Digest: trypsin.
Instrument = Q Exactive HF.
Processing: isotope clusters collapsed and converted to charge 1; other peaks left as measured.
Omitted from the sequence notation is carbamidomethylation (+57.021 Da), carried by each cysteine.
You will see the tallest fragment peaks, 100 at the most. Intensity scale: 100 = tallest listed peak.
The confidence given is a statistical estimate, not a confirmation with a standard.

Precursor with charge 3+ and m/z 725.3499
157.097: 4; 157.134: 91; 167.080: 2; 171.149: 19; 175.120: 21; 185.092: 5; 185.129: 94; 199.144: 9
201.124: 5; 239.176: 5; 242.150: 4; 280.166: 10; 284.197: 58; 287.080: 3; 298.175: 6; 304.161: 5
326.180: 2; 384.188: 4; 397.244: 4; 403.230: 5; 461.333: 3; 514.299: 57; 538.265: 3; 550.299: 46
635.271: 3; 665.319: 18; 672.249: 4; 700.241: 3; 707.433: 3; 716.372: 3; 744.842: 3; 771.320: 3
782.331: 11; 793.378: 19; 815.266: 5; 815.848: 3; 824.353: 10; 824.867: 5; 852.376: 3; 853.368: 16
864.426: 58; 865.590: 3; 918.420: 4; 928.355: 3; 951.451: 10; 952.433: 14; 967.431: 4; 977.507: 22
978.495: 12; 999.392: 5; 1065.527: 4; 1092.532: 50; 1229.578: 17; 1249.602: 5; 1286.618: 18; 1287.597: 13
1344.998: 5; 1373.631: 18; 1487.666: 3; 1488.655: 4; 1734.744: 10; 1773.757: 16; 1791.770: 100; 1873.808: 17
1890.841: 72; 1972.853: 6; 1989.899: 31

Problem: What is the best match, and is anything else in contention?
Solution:
1. AIVVGSCNSGHDIAQDFVER	firm

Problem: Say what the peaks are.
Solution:
m/z 1791.770: y16
m/z 185.129: b2
m/z 157.134: a2
m/z 1890.841: y17
m/z 284.197: b3
m/z 864.426: y7
m/z 1092.532: y9
m/z 550.299: y4
m/z 1989.899: y18
m/z 977.507: y8
m/z 175.120: y1
m/z 793.378: y6
m/z 171.149: int(VV-CO)
m/z 1286.618: y11
m/z 1373.631: y12
m/z 665.319: y5
m/z 1873.808: y17-NH3
m/z 1229.578: y10
m/z 1773.757: y16-H2O
m/z 1734.744: y15
m/z 824.353: y14++
m/z 199.144: int(VV)
m/z 1972.853: y18-NH3
m/z 304.161: y2
m/z 403.230: y3
m/z 157.097: int(VG)
m/z 1487.666: y13
m/z 815.848: y14-NH3++
m/z 538.265: y9-NH3++